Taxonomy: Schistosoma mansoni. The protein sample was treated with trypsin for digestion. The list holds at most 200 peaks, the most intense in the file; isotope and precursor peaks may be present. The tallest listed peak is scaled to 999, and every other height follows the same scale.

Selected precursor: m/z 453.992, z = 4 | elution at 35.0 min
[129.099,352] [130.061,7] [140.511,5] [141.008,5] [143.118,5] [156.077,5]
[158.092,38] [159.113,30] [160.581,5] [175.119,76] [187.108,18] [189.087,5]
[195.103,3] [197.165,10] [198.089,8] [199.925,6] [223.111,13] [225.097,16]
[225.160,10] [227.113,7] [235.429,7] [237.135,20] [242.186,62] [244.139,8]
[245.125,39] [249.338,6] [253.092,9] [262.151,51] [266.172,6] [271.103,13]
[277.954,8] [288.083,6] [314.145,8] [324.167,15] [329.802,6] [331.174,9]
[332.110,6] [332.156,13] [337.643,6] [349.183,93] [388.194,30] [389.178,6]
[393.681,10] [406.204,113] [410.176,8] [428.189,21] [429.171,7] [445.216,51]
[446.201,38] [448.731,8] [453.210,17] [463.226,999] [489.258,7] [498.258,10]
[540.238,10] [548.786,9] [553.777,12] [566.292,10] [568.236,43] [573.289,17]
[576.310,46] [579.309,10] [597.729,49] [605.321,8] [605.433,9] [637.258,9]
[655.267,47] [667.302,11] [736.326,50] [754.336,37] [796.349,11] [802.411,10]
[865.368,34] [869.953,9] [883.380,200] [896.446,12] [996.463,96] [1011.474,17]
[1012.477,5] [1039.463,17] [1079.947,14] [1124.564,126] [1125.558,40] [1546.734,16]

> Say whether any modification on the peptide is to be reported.
No, there is none to report.

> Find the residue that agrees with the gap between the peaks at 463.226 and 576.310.
The two peaks differ by 113.084; this matches leucine or isoleucine (L/I), residue mass 113.084.

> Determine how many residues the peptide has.
17 residues.

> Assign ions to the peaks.
y5 (463.23), b10 (1124.56), y4 (406.20), y3 (349.18), y1 (175.12), b2 (242.19), y5-H2O (445.22), y2 (262.15), y6 (576.31), b10 isotope (1125.56), y2-NH3 (245.13), y1-NH3 (158.09), y5-NH3 (446.20), y4-H2O (388.19), internal SV-CO (159.11), internal VH (237.14), internal SV (187.11), internal HSVE (453.21), b5 (573.29), internal HS (225.10), internal VHS (324.17), y5-H2O^2 (223.11), y3-NH3 (332.16), b8 (896.45), b10-H2O^2 (553.78), b9^2 (498.26), b2-NH3 (225.16), y3-H2O (331.17), y2-H2O (244.14), b8^2 (448.73), b9-H2O^2 (489.26), internal SED (332.11), y4-NH3 (389.18)

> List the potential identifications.
LKSEDVHSVELIGGSSR
Probability correct: 99%

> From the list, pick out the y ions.
y1, y2, y3, y4, y5 and y6.